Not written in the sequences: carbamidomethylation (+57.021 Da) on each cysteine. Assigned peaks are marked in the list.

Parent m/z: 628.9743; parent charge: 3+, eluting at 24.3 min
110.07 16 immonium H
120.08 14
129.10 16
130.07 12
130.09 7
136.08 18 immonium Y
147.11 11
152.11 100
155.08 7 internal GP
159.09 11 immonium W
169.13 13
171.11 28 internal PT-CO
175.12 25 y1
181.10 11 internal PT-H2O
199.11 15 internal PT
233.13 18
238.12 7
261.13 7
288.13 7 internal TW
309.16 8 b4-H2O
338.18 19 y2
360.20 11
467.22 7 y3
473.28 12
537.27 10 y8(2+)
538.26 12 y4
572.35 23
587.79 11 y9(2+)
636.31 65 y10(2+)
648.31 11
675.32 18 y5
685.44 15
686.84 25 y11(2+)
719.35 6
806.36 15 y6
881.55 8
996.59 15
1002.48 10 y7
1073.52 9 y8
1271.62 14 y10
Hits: {"AGPTWTPTAK[Crotonyl]MHAEYR": "99%"}
Formula: C85H125N23O24S | Monoisotopic mass: 1883.8989 Da | Protein: Probable L,D-transpeptidase YbiS (ybiS, P0AAY0) | Organism: Escherichia coli | Precursor neutral mass: 1883.901 Da | Order taken from the database: A1-W5

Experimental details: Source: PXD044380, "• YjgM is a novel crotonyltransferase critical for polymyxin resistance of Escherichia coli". The biological material was derived from Escherichia coli. The study asks whether lysine crotonylation occurs in Escherichia coli and how the crotonyltransferase YjgM affects polymyxin resistance through crotonylation of PmrA. Crotonylated peptides were enriched from whole-cell protein digests and analysed by LC-MS/MS. Only one wild-type run is deposited here. Conditions of this sample: material: whole-cell protein; genotype: wild type; extract: crotonyl-lysine peptide enrichment. Digest: trypsin. MS instrument: Q Exactive | fragmentation: HCD.